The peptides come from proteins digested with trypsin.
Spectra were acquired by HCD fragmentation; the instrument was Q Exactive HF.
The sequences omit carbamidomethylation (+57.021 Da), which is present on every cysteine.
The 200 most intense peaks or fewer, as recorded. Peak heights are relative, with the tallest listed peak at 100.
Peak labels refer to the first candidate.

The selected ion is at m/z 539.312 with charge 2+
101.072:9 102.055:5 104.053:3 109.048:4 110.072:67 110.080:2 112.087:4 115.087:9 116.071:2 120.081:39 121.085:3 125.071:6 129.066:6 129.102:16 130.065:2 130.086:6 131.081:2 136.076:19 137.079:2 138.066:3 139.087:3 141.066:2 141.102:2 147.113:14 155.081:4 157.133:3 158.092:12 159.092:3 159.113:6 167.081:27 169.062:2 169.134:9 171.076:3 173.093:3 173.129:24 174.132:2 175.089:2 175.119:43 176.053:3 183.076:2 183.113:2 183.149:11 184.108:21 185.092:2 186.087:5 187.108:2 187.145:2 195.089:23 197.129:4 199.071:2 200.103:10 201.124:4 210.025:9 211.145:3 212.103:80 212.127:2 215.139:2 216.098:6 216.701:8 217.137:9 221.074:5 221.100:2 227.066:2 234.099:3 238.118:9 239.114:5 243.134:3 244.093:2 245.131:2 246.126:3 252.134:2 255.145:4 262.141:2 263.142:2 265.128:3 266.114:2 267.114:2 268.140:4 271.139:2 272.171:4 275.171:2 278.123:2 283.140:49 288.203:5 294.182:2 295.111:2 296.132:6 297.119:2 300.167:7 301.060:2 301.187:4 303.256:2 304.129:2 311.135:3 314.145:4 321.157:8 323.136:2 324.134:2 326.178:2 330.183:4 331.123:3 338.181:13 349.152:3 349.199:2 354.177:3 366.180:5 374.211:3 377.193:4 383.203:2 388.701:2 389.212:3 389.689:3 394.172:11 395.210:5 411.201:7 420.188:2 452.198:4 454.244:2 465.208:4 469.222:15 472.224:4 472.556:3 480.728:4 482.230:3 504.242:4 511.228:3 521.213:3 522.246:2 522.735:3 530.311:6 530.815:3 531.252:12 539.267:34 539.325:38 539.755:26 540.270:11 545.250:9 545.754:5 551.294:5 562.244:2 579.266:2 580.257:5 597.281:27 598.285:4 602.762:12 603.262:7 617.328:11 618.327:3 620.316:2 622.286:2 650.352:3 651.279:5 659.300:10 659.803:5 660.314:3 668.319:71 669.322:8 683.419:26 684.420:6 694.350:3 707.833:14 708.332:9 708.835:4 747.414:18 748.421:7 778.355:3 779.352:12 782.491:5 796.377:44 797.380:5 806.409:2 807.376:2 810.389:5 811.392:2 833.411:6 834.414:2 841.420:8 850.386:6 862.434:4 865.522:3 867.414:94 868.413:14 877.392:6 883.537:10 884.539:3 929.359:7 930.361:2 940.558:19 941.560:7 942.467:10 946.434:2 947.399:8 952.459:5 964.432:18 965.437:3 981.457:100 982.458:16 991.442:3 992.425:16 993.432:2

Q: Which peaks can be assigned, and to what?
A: y1 175.119 | y6 683.419 | y7 782.491 | y8 883.537 | y9 940.558 | b2 195.089 | b3 296.132 | b4 395.210 | y1-NH3 158.092 | y8-H2O 865.522 | b3-H2O 278.123 | b4-H2O 377.193 | a3 268.140 | parent-H2O^2 530.311 | imm H 110.072 | imm R-NH3 112.087 | parent-H2O^2 iso1 530.815 | y6 iso1 684.420 | y8 iso1 884.539 | y9 iso1 941.560

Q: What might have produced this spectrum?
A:
1. HGTVPIAINR	99%

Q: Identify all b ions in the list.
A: b2, b3 and b4.